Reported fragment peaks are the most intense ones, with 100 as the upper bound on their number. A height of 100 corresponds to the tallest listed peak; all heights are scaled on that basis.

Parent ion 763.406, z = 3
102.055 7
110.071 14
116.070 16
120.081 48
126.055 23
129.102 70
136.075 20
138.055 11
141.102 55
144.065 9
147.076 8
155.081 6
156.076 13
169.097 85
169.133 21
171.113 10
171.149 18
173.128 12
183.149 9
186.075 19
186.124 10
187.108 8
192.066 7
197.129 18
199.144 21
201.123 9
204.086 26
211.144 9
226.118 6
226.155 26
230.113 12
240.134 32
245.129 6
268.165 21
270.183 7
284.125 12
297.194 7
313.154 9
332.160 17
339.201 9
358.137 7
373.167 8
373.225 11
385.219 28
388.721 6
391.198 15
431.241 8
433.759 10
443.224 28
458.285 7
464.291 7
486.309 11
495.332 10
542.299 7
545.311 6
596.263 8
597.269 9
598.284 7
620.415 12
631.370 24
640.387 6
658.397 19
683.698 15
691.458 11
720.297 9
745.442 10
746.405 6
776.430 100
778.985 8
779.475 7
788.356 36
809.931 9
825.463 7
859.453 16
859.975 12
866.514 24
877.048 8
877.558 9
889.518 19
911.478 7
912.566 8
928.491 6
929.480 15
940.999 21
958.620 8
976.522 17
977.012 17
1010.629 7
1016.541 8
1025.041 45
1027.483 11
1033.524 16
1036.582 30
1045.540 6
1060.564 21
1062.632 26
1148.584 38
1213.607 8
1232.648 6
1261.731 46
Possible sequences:
* APAPAYVNQDPKFIPIVRYE [99%]
Mods: none | Calculated mass: 2287.2001 Da | Explained intensity: 40% | From protein: Endocuticle structural glycoprotein SgAbd-2-like isoform X1 (LOC103512170, A0A1S4EFG5) | Protein positions: 25-44 | Organism: Diaphorina citri | Measured neutral mass: 2287.196 Da
Assignments: 102.055 is Imm-E, 120.081 is Imm-F, 136.075 is Imm-Y, 141.102 is a2, 169.097 is b2, 240.134 is b3, 332.160 is int. PAY, 358.137 is int. NQD, 373.225 is int. PKF, 388.721 is y6++, 486.309 is int. PKFI, 631.370 is y10++, 683.698 is y17+++, 776.430 is y6, 809.931 is y13++, 889.518 is y7, 940.999 is y15++, 976.522 is y16++, 1016.541 is y17-NH3++, 1025.041 is y17++, 1027.483 is b10, 1036.582 is y8, 1060.564 is y18++, 1261.731 is y10

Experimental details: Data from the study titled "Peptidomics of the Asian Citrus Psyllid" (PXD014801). The sample originates from Diaphorina citri. Sample preparation did not include digestion with a protease. MS used: Orbitrap Fusion Lumos.